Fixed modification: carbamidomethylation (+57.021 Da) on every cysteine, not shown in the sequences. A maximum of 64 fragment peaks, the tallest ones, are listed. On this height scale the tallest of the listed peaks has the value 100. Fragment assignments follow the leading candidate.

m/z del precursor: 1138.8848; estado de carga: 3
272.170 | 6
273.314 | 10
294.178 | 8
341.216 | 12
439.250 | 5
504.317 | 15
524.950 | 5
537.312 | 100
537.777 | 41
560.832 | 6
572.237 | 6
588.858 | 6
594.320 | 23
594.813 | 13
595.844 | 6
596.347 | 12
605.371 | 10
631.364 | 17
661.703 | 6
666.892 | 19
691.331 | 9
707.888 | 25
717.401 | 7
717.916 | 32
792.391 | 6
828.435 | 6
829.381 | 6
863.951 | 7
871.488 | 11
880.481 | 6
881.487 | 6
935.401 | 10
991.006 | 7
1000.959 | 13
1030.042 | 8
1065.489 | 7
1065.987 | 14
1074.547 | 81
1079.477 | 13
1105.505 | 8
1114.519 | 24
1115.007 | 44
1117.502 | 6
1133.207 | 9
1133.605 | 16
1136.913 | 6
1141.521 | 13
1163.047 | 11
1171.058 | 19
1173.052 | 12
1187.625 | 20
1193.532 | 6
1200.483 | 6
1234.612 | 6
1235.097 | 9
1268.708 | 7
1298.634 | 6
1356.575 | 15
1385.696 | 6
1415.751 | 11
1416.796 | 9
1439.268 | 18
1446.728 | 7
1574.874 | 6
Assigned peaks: 294.178: y(2) +FK | 504.317: y(4) +PI | 605.371: y(5) +T | 1074.547: y(10) | 537.777: y(10)++ | 1187.625: y(11) +L | 594.320: y(11)++ | 707.888: y(13)++ +QV | 1030.042: y(19)++ | 691.331: b(6) | 1079.477: b(9) +EQM | 1193.532: b(10) +N | 1356.575: b(11) +Y | 1268.708: y(12)-H2O | 1133.207: precursor-NH3+++ | 341.216: internal IQV
Best hit: TAEEFLEQMNYSTNTQIQVLPEGGETPIFK
Probability correct: 90%
Mods: none
Elemental formula: C151H232N36O52S
Calculated monoisotopic mass: 3413.6337 Da
Bond coverage: 10 of 29
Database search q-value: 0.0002
Residues whose order the peaks leave open: T1-L6, E7-M9, S12-I17, Q18-V19, P21-E25, P27-I28, F29-K30

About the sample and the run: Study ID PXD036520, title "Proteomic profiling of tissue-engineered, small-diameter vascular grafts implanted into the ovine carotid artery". The origin of the sample is Ovis aries. Proteolysis: trypsin. The data come from timsTOF Pro.